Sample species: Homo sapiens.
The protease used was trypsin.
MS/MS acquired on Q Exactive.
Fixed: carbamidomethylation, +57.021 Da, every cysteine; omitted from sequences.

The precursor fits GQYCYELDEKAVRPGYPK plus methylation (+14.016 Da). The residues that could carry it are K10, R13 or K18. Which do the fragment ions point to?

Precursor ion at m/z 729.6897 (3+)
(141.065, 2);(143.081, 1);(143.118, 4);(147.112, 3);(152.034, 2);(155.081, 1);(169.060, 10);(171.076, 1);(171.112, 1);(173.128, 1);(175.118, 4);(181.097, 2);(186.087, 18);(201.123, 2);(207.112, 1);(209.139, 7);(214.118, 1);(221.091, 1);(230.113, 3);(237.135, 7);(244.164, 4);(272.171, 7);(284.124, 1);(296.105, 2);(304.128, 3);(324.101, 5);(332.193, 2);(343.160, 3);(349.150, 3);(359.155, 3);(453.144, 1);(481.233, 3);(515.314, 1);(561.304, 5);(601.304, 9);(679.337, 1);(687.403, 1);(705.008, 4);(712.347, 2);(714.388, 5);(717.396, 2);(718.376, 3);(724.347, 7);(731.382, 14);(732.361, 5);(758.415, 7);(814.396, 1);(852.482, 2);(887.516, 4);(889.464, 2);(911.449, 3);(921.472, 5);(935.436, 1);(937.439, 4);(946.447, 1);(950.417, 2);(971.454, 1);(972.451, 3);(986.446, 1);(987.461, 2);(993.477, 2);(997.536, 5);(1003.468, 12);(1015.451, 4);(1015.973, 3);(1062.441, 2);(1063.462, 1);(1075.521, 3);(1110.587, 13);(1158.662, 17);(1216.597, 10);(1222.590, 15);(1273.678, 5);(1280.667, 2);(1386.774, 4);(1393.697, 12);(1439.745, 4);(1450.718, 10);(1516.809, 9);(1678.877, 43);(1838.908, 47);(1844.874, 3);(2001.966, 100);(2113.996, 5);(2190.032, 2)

On the basis of y6 at 717.396 and y8 at 887.516, the site that fits is K10, not R13. y2 at 244.164, y5 at 561.304 and y8 at 887.516 can be explained by K10 but not by K18. Site = K10; peptide = GQYCYELDEK[+14.0157]AVRPGYPK.

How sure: 90%
Assigned peaks: AV-CO internal (143.118), y1 (147.112), PG internal (155.081), b2-NH3 (169.060), AV internal (171.112), b2 (186.087), GY internal (221.091), y2 (244.164), YC-CO internal (296.105), YC internal (324.101), b3 (349.150), CYE internal (453.144), y9++ (515.314), y5 (561.304), y6 (717.396), y13++ (758.415), y8 (887.516), y15-NH3++ (911.449), b16++ (972.451), y10 (1158.662), y11 (1273.678), y12 (1386.774), y14 (1678.877), y15 (1838.908), y16 (2001.966)